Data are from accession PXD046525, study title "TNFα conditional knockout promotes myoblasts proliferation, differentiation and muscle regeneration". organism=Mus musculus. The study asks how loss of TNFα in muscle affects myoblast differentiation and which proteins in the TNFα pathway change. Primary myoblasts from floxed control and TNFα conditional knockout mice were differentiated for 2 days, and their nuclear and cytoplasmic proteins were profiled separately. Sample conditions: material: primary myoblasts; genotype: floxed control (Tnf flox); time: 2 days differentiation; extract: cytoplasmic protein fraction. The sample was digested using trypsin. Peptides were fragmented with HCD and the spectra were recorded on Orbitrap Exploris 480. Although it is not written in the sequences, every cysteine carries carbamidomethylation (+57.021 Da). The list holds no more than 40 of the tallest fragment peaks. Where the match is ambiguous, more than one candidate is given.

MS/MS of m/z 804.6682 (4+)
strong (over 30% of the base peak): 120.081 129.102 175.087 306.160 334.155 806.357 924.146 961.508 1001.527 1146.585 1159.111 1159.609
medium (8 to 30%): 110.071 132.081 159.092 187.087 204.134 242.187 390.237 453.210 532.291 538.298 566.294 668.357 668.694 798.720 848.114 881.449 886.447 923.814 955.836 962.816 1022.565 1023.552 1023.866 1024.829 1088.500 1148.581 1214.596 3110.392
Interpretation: FWILDSHPFAPPICFLKPTANMEISVGK (probable)
Chemical formula: C152H227N35O38S2 | Precursor mass error: +2.8 ppm | Bond coverage: 8 of 27 | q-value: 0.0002 | Protein match: Ubiquitin-conjugating enzyme E2 variant 3 (Uevld, Q3U1V6) | Organism: Mus musculus | Observed mass: 3214.644 Da
Ion assignments:
204.134  y2
390.237  y4
1146.585  y11
1001.527  y18²⁺
1159.111  y21²⁺
923.814  y25³⁺
961.508  y26³⁺
334.155  b2
1214.596  b10
1023.866  b27³⁺
129.102  y1-H2O
306.160  a2
242.187  LK internal
453.210  LDSH internal
110.071  imm H
120.081  imm F
159.092  imm W
924.146  y25³⁺ M+1
1159.609  y21²⁺ M+1